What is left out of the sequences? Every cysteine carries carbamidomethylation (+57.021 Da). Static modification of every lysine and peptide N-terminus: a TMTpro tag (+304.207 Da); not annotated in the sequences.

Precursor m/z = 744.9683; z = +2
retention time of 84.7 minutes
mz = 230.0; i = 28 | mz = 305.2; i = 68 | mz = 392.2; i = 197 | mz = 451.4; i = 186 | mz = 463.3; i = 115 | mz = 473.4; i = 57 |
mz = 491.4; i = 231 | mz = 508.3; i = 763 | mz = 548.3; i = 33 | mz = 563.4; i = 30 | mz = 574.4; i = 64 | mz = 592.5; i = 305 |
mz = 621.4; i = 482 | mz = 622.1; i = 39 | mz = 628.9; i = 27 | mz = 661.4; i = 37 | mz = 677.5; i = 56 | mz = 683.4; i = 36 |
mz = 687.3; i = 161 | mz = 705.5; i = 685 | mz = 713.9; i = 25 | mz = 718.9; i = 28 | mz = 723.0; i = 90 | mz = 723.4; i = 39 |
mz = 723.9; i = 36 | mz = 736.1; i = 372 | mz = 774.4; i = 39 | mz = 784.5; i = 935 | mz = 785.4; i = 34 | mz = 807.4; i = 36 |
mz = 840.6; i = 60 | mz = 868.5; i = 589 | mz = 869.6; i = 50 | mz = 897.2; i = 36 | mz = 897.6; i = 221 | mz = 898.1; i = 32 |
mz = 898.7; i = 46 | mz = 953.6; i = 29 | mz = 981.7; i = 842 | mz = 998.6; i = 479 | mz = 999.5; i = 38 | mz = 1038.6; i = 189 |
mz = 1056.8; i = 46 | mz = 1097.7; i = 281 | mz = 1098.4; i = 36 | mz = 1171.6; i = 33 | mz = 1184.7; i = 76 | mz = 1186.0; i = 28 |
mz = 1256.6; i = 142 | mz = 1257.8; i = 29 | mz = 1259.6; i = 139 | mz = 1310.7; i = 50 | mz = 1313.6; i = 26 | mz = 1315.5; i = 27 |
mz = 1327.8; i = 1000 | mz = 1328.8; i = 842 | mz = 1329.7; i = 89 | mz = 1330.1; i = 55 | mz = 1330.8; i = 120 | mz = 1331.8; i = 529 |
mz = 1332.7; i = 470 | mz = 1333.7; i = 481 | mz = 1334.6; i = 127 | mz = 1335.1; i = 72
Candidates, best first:
1) SVTIYLGK | 99%
PTMs: only the fixed ones
Mass error: +0.8 ppm
Matched peaks: 784.5 y4, 981.7 b6, 508.3 y2, 705.5 b4, 868.5 b5, 621.4 y3, 998.6 y6, 736.1 precursor-H2O++, 592.5 b3, 1097.7 y7, 491.4 b2, 897.6 y5, 392.2 b1, 1038.6 b7, 451.4 y1, 687.3 b4-H2O, 463.3 a2, 574.4 b3-H2O, 840.6 a5, 473.4 b2-H2O, 677.5 a4, 869.6 b5 M+1, 999.5 y6 M+1, 785.4 y4 M+1, 953.6 a6

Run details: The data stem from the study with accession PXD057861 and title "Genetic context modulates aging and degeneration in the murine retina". This sample is of Mus musculus origin. Protein cleavage by trypsin. Mass spectrometer: Orbitrap Eclipse. Fragmentation method: CID. Fragment tolerance: 0.5 m/z.